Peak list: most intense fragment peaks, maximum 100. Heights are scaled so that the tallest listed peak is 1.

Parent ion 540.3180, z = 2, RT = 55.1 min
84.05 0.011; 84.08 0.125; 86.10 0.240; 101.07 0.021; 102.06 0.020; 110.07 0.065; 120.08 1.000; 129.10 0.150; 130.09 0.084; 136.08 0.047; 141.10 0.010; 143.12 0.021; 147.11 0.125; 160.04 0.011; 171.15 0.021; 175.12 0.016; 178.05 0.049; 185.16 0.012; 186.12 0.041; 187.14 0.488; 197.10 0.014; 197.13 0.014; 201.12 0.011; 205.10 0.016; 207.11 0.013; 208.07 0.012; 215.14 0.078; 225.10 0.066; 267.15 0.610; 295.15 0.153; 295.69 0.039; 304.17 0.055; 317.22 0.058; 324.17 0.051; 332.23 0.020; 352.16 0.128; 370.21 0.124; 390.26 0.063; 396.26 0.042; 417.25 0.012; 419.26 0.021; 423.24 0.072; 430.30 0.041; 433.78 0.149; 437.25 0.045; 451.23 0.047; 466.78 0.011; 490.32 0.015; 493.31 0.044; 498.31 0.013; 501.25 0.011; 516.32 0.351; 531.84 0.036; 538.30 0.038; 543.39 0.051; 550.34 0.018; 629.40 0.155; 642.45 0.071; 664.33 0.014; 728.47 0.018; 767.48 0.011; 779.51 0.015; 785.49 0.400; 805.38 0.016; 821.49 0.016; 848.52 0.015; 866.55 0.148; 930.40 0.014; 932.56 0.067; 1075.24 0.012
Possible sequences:
1. FFGVIPSGKK, 0.99
PTMs: none | Elemental formula: C53H82N12O12 | Intensity explained: 68% | Bonds covered: 8 of 9 | From protein: Replication factor C subunit 1 (RFC1, P35251) | Measured neutral mass: 1078.621 Da | Residues the ladder does not order: G8-K9
What each peak is: 84.08 = imm(K-NH3) | 86.10 = imm(L/I) | 120.08 = imm(F) | 129.10 = y1-H2O | 130.09 = y1-NH3 | 147.11 = y1 | 186.12 = int GK | 205.10 = int FG | 267.15 = a2 | 295.15 = b2 | 304.17 = int FGV | 324.17 = a3 | 332.23 = y3 | 352.16 = b3 | 370.21 = int PSGK | 417.25 = int FGVI | 419.26 = y4 | 423.24 = a4 | 451.23 = b4 | 466.78 = y9++ | 498.31 = y5-H2O | 516.32 = y5 | 629.40 = y6 | 728.47 = y7 | 767.48 = y8-H2O | 785.49 = y8 | 932.56 = y9

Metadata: The sample originates from Homo sapiens. Experimental condition: treatment: SP1 motif DNA; method: label-free; reduction/alkylation: DTT and iodoacetamide. Digested with trypsin. Fragmentation was carried out by HCD.